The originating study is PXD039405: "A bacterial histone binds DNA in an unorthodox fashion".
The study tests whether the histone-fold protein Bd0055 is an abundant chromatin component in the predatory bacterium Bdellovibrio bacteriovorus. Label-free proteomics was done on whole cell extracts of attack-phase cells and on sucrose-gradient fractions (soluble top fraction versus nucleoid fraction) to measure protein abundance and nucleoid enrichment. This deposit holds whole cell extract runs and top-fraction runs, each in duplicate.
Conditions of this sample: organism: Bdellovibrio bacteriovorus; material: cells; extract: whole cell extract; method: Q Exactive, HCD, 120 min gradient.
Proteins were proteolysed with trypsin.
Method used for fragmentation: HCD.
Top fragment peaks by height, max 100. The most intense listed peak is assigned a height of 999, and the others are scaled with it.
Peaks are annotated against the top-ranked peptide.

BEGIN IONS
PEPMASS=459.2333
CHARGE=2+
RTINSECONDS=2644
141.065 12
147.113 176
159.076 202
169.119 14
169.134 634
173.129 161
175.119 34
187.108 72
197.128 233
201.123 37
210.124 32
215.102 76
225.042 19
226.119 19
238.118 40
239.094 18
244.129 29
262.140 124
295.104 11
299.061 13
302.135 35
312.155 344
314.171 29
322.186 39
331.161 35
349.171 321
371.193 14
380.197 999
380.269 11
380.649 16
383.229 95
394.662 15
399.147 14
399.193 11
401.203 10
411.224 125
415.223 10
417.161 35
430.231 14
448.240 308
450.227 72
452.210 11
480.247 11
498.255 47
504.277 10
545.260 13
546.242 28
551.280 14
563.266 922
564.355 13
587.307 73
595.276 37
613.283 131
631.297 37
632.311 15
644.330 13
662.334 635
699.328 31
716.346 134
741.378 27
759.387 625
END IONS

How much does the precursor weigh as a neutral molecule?
916.452 Da [(m/z − 1.00728) × 2].

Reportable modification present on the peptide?
None.

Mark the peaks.
m/z 147.113: y1 +K
m/z 262.140: y2 +D
m/z 349.171: y3 +S
m/z 448.240: y4 +V
m/z 563.266: y5 +D
m/z 662.334: y6 +V
m/z 759.387: y7 +P
m/z 380.197: y7^2
m/z 159.076: b2 +GT
m/z 244.129: y2-H2O
m/z 331.161: y3-H2O
m/z 430.231: y4-H2O
m/z 545.260: y5-H2O
m/z 546.242: y5-NH3
m/z 644.330: y6-H2O
m/z 741.378: y7-H2O
m/z 371.193: y7-H2O^2
m/z 141.065: b2-H2O
m/z 238.118: b3-H2O
m/z 452.210: b5-H2O
m/z 551.280: b6-H2O
m/z 450.227: prec-H2O^2
m/z 169.134: int. PV-CO
m/z 187.108: int. VS
m/z 197.128: int. PV
m/z 215.102: int. VD
m/z 302.135: int. DVS
m/z 312.155: int. PVD
m/z 314.171: int. VDV
m/z 401.203: int. VDVS
m/z 411.224: int. PVDV
m/z 417.161: int. DVSD
m/z 498.255: int. PVDVS
m/z 613.283: int. PVDVSD

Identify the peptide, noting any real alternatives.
{"GTPVDVSDK": "99%"}

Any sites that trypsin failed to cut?
Zero missed sites.